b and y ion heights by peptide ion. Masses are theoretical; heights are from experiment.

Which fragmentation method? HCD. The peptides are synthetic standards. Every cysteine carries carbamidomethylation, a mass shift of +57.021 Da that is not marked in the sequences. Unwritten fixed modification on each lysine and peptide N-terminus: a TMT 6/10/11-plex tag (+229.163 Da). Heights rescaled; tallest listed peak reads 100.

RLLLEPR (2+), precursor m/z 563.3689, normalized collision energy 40
• '175.119' '23' y1
• '272.172' '100' y2
• '363.265' '1' b4²⁺
• '386.271' '7' b1
• '427.787' '5' b5²⁺
• '476.313' '2' b6²⁺
• '499.355' '1' b2
• '612.439' '3' b3
• '627.382' '1' y5
• '725.523' '4' b4
• '740.466' '3' y6
• '854.566' '13' b5

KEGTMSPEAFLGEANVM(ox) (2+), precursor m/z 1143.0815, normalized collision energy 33
• '166.053' '41' y1
• '265.122' '48' y2
• '379.165' '13' y3
• '450.202' '12' y4
• '587.428' '19' b1
• '636.266' '7' y6
• '659.857' '46' b8²⁺
• '695.376' '100' b9²⁺
• '716.471' '14' b2
• '749.350' '5' y7
• '768.910' '97' b10²⁺
• '773.492' '4' b3
• '825.452' '46' b11²⁺
• '853.963' '31' b12²⁺
• '874.540' '11' b4
• '918.484' '45' b13²⁺
• '954.003' '23' b14²⁺
• '1005.580' '21' b5
• '1011.024' '26' b15²⁺
• '1060.559' '10' b16²⁺
• '1092.612' '33' b6
• '1318.708' '14' b8
• '1389.745' '16' b9
• '1536.813' '11' b10
• '1649.897' '6' b11
• '1706.919' '2' b12
• '1835.961' '3' b13

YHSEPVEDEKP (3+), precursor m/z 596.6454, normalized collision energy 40
• '116.071' '28' y1
• '265.650' '61' b2²⁺
• '309.166' '53' b3²⁺
• '373.687' '54' b4²⁺
• '393.234' '74' b1
• '422.214' '81' b5²⁺
• '471.748' '4' b6²⁺
• '473.258' '3' y6²⁺
• '473.328' '58' y2
• '521.785' '3' y7²⁺
• '530.292' '98' b2
• '536.269' '3' b7²⁺
• '593.783' '4' b8²⁺
• '602.371' '44' y3
• '617.324' '46' b3
• '717.398' '37' y4
• '746.367' '100' b4
• '843.420' '3' b5
• '846.441' '59' y5
• '942.488' '3' b6
• '945.509' '15' y6
• '1042.562' '11' y7

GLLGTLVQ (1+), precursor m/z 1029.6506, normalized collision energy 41
• '287.192' '93' b1
• '400.276' '100' b2
• '513.360' '48' b3
• '570.381' '76' b4
• '671.429' '74' b5
• '784.513' '18' b6
• '883.581' '4' b7

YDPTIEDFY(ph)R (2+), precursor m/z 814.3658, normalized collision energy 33
• '175.119' '15' y1
• '393.234' '14' b1
• '418.149' '3' y2
• '508.260' '100' b2
• '565.217' '33' y3
• '680.244' '10' y4
• '706.361' '5' b4
• '809.287' '3' y5
• '819.445' '7' b5
• '948.488' '4' b6
• '1063.515' '15' b7
• '1120.471' '46' y8
• '1210.583' '2' b8
• '1235.498' '4' y9
• '1453.613' '2' b9

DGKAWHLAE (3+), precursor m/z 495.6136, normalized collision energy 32
• '148.060' '6' y1
• '219.098' '9' y2
• '332.182' '2' y3
• '345.197' '2' b1
• '380.242' '2' b3²⁺
• '415.760' '15' b4²⁺
• '469.241' '2' y4
• '508.800' '65' b5²⁺
• '577.330' '100' b6²⁺
• '633.872' '5' b7²⁺
• '669.390' '1' b8²⁺
• '1016.593' '1' b5

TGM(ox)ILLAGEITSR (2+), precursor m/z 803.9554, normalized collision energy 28
• '175.119' '100' y1
• '262.151' '20' y2
• '331.218' '80' b1
• '363.199' '10' y3
• '388.239' '40' b2
• '476.283' '80' y4
• '535.275' '20' b3
• '648.359' '30' b4
• '662.347' '40' y6
• '733.384' '70' y7
• '761.443' '40' b5
• '846.468' '60' y8
• '874.527' '40' b6
• '945.564' '20' b7
• '959.552' '90' y9
• '1002.586' '10' b8
• '1072.636' '50' y10
• '1131.628' '40' b9
• '1244.712' '10' b10
• '1276.693' '20' y12
• '1432.792' '10' b12

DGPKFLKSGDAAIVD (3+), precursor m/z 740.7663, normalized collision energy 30
• '233.113' '67' y2
• '345.197' '80' b1
• '346.197' '13' y3
• '428.768' '7' b4²⁺
• '502.302' '7' b5²⁺
• '558.845' '13' b6²⁺
• '737.473' '13' b7²⁺
• '867.014' '20' b10²⁺
• '902.532' '20' b11²⁺
• '938.051' '87' b12²⁺
• '938.551' '100' y14²⁺
• '994.593' '60' b13²⁺

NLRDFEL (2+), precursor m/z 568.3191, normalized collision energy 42
• '132.102' '21' y1
• '344.213' '29' b1
• '364.716' '100' b4²⁺
• '438.250' '9' b5²⁺
• '457.297' '31' b2
• '502.772' '19' b6²⁺
• '679.341' '5' y5
• '728.425' '7' b4
• '792.425' '6' y6